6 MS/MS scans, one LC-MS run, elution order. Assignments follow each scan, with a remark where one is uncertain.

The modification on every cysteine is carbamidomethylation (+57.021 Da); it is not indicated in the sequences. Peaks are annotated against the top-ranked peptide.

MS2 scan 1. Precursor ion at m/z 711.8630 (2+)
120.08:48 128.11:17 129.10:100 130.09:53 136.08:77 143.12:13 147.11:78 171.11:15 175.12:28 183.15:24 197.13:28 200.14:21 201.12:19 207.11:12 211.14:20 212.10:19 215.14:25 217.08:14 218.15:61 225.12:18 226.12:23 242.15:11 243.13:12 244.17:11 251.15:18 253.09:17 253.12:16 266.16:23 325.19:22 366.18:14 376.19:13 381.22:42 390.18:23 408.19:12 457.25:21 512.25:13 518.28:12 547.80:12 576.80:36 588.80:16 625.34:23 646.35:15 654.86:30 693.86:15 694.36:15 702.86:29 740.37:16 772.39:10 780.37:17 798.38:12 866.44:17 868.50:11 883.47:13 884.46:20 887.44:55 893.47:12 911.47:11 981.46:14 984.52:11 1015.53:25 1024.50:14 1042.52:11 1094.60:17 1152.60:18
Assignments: 147.11 is y1, 218.15 is y2, 381.22 is y3, 512.25 is y4, 625.34 is y5, 740.37 is y6, 887.44 is y7, 1015.53 is y8, 1152.60 is y9, 576.80 is y9²⁺, 408.19 is b3, 798.38 is b6, 911.47 is b7, 1042.52 is b8, 129.10 is y1-H2O, 130.09 is y1-NH3, 200.14 is y2-H2O, 201.12 is y2-NH3, 253.12 is b2-H2O, 390.18 is b3-H2O, 518.28 is b4-H2O, 780.37 is b6-H2O, 1024.50 is b8-H2O, 128.11 is a1, 243.13 is a2, 883.47 is a7, 702.86 is prec-H2O²⁺, 253.09 is internal DH, 266.16 is internal HK, 376.19 is internal FDL, 120.08 is immonium F, 136.08 is immonium Y
Peptide matches:
#1 [Acetyl]-LDHKFDLMYAK [70%]

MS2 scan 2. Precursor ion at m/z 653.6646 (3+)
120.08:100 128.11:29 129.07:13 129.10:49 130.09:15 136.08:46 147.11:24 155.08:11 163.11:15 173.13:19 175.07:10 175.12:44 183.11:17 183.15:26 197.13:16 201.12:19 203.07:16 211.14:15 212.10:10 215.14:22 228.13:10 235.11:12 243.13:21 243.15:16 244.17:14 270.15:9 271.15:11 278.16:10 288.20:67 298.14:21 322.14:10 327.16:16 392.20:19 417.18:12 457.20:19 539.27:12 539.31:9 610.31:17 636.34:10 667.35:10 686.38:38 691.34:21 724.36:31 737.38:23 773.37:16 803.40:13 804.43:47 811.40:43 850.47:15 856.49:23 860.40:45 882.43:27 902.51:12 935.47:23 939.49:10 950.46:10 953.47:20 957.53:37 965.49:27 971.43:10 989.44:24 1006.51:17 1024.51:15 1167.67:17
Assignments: 147.11 is y1, 278.16 is y2, 392.20 is y3, 539.27 is y4, 610.31 is y5, 773.37 is y6, 860.40 is y7, 989.44 is y8, 129.10 is y1-H2O, 130.09 is y1-NH3, 971.43 is y8-H2O, 322.14 is internal SYA, 120.08 is immonium F, 136.08 is immonium Y
Peptide matches:
#1 ERVSAKN[Deamidated]ALESYAFNMK [80%]
#2 ERVSAKNALESYAFNMK as its M+1 isotope [10%]
Source protein: Heat shock 70 kDa protein 1A (HSPA1A, P0DMV8)

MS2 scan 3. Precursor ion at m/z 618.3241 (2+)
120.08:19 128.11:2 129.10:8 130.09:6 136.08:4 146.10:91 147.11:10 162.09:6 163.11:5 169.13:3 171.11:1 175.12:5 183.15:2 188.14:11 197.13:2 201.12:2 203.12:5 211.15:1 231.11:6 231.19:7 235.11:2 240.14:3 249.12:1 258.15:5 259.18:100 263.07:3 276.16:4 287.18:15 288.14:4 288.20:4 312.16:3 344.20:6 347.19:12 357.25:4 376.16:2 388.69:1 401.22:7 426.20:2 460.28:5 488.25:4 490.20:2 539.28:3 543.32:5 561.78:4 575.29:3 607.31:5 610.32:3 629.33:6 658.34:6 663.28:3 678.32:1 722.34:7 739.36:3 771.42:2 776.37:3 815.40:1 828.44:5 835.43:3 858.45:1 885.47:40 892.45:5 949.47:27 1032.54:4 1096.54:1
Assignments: 147.11 is y1, 276.16 is y2, 347.19 is y3, 460.28 is y4, 607.31 is y5, 722.34 is y6, 835.43 is y7, 892.45 is y8, 949.47 is y9, 1096.54 is y10, 287.18 is b2, 344.20 is b3, 401.22 is b4, 629.33 is b6, 776.37 is b7, 129.10 is y1-H2O, 130.09 is y1-NH3, 258.15 is y2-H2O, 543.32 is y5-CH4SO, 658.34 is y6-CH4SO, 885.47 is y9-CH4SO, 1032.54 is y10-CH4SO, 259.18 is a2, 171.11 is internal GL, 263.07 is internal DM[Oxidation], 376.16 is internal LDM[Oxidation], 120.08 is immonium F
Peptide matches:
#1 [Delta:H(2)C(2)]-IFGGLDM[Oxidation]LAEK [90%]
Precursor mass error: +5.6 ppm
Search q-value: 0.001
Source protein: Acidic leucine-rich nuclear phosphoprotein 32 family member B (ANP32B, Q92688)
Order taken from the database: none

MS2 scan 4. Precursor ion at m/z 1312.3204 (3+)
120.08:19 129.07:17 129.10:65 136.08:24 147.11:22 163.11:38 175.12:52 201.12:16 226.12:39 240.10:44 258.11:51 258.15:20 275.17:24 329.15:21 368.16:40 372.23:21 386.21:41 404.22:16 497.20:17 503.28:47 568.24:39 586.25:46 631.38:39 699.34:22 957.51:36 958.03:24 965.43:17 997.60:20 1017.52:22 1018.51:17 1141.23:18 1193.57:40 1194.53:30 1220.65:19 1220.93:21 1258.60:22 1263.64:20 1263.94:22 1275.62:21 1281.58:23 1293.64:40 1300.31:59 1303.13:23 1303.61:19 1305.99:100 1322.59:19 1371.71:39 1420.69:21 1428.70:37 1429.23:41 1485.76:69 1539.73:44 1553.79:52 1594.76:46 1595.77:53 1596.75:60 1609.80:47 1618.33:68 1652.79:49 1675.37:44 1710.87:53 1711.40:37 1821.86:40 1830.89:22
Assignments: 147.11 is y1, 275.17 is y2, 404.22 is y3, 503.28 is y4, 631.38 is y5, 958.03 is y16²⁺, 1371.71 is y23²⁺, 1429.23 is y24²⁺, 1485.76 is y25²⁺, 1675.37 is y28²⁺, 1710.87 is y29²⁺, 258.11 is b2, 586.25 is b5, 699.34 is b6, 965.43 is b8, 1193.57 is b10, 1322.59 is b11, 1539.73 is b26²⁺, 1652.79 is b28²⁺, 1830.89 is b31²⁺, 129.10 is y1-H2O, 258.15 is y2-NH3, 386.21 is y3-H2O, 1420.69 is y24-NH3²⁺, 1609.80 is y27-H2O²⁺, 240.10 is b2-H2O, 368.16 is b3-H2O, 497.20 is b4-H2O, 568.24 is b5-H2O, 1194.53 is b20-NH3²⁺, 1258.60 is b21-H2O²⁺, 1821.86 is b31-H2O²⁺, 329.15 is internal QEA
Peptide matches:
#1 EQQEAIEHIDEVQNEIDRLN[Deamidated]EQASEEILKVEQK [30%]
#2 EQQEAIEHIDEVQN[Deamidated]EIDRLNEQASEEILKVEQK [25%]
#3 EQQEAIEHIDEVQNEIDRLNEQ[Deamidated]ASEEILKVEQK [15%]
#4 EQQEAIEHIDEVQ[Deamidated]NEIDRLNEQASEEILKVEQK [10%]
Source protein: Protein SET (SET, Q01105)

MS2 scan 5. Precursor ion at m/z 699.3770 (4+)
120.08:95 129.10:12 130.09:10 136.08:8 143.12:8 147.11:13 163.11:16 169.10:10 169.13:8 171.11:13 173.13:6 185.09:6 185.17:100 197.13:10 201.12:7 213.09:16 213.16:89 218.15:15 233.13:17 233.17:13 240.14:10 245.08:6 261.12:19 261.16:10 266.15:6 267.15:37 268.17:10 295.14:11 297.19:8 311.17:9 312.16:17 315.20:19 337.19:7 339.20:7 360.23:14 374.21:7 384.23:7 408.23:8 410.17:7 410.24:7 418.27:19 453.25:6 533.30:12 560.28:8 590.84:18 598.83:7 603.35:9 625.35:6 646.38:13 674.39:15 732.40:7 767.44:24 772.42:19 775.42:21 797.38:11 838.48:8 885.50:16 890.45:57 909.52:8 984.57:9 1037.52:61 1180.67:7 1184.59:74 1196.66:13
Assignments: 147.11 is y1, 218.15 is y2, 315.20 is y3, 767.44 is y9, 384.23 is y9²⁺, 838.48 is y10, 909.52 is y11, 261.12 is b2, 374.21 is b3, 560.28 is b5, 129.10 is y1-H2O, 130.09 is y1-NH3, 201.12 is y2-NH3, 297.19 is y3-H2O, 797.38 is b8-H2O, 233.13 is a2, 240.14 is internal AAP, 268.17 is internal APV, 311.17 is internal AAAP, 339.20 is internal AAPV, 410.24 is internal PVAAA, 453.25 is internal PAAAAA, 120.08 is immonium F
Peptide matches:
#1 [Acetyl]-AFLADPSAFVAAAPVAAATTAAPAAAAAPAK [35%]

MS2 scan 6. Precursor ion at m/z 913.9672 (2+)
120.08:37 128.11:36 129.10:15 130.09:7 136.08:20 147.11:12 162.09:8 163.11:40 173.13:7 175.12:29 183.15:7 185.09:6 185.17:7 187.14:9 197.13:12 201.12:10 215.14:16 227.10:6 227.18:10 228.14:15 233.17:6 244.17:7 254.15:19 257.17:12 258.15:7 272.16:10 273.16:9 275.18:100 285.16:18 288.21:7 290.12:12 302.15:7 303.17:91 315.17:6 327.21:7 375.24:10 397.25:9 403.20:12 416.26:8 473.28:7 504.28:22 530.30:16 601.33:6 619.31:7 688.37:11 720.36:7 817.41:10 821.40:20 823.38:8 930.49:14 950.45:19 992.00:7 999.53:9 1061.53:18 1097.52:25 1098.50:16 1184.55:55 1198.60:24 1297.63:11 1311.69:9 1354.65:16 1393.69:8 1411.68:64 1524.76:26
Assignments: 175.12 is y1, 288.21 is y2, 504.28 is y4, 619.31 is y5, 720.36 is y6, 821.40 is y7, 950.45 is y8, 1097.52 is y9, 1184.55 is y10, 1297.63 is y11, 1354.65 is y12, 1411.68 is y13, 1524.76 is y14, 303.17 is b2, 416.26 is b3, 473.28 is b4, 530.30 is b5, 285.16 is b2-H2O, 128.11 is a1, 275.18 is a2, 173.13 is internal LS-CO, 201.12 is internal LS, 228.14 is internal IGG, 258.15 is internal GLS, 315.17 is internal GGLS, 120.08 is immonium F
Peptide matches:
#1 [Acetyl]-LFIGGLSFETTDESLR [80%]

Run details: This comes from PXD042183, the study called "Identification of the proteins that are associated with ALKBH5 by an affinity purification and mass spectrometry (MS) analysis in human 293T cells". The sample derives from Homo sapiens. The sample: strain: HEK293T; material: nuclear extract; genotype: overexpression of HA-tagged ALKBH5; treatment: anti-HA affinity purification (bait HA-ALKBH5); medium: DMEM with 10% fetal bovine serum; extract: anti-HA immunoprecipitate, in-gel. The proteins had been digested by trypsin. These are HCD spectra acquired on Q Exactive.